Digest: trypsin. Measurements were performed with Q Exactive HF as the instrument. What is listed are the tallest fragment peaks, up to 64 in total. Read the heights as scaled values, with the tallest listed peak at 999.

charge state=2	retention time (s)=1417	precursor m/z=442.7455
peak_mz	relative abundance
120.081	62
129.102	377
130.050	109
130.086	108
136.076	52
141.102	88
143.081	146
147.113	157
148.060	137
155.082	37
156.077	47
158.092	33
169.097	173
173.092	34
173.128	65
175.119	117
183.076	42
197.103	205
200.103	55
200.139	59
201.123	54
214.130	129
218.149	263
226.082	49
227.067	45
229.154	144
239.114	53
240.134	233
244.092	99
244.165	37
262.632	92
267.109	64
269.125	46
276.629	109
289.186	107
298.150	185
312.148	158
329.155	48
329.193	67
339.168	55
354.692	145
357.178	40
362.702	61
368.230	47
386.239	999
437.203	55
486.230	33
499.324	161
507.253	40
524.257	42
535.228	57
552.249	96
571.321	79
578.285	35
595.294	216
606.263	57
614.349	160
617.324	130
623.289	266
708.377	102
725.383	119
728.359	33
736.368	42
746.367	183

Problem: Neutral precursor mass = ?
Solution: Take the m/z, subtract 1.00728, multiply what remains by 2, and you get 883.476 Da.

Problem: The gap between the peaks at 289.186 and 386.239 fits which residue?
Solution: The gap is 97.053, which matches proline (P), residue mass 97.053.

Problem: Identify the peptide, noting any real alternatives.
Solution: AAQDIPAAK (confidence 0.99)

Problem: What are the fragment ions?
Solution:
y4: 386.239
y1-H2O: 129.102
y2: 218.149
int. PAA: 240.134
y5: 499.324
y6: 614.349
y1: 147.113
b2: 143.081
y7-NH3: 725.383
y1-NH3: 130.086
y3: 289.186
y7-H2O++: 362.702
y2-H2O: 200.139
y2-NH3: 201.123
y4-H2O: 368.230
int. QDI: 357.178